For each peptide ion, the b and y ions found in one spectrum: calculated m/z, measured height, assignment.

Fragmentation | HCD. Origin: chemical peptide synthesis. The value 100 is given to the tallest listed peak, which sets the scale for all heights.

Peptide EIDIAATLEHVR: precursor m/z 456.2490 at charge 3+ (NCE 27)
(175.119,7) y1+, (206.127,1) y3++,
(243.134,5) b2+, (274.187,6) y2+,
(327.190,9) y5++, (358.161,2) b3+,
(377.714,32) y6++, (411.246,17) y3+,
(413.233,43) y7++, (448.751,100) y8++,
(505.293,13) y9++, (540.289,28) y4+,
(542.282,1) b5+, (562.807,29) y10++,
(653.373,22) y5+, (754.421,26) y6+,
(825.458,15) y7+, (827.451,1) b8+,
(896.495,17) y8+

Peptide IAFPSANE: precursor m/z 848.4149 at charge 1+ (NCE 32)
(185.128,10) b2+, (262.103,12) y2+,
(332.197,4) b3+, (333.140,8) y3+,
(420.173,6) y4+, (429.250,2) b4+,
(517.225,100) y5+, (587.319,3) b6+,
(664.294,27) y6+

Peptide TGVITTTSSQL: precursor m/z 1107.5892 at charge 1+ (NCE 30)
(159.076,11) b2+, (258.145,100) b3+,
(260.160,18) y2+, (347.193,14) y3+,
(371.229,42) b4+, (434.225,12) y4+,
(472.277,43) b5+, (535.272,15) y5+,
(573.324,25) b6+, (636.320,18) y6+,
(674.372,15) b7+, (737.368,17) y7+,
(761.404,6) b8+

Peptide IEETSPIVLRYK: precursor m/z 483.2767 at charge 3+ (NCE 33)
(147.113,9) y1+, (243.134,40) b2+,
(310.176,6) y2+, (339.719,4) y5++,
(372.177,3) b3+, (396.261,3) y6++,
(444.787,88) y7++, (466.277,18) y3+,
(488.303,36) y8++, (538.827,15) y9++,
(560.256,6) b5+, (579.361,51) y4+,
(603.348,18) y10++, (657.309,4) b6+,
(667.869,31) y11++, (678.430,89) y5+,
(791.514,28) y6+, (888.567,100) y7+,
(975.599,33) y8+, (1076.646,15) y9+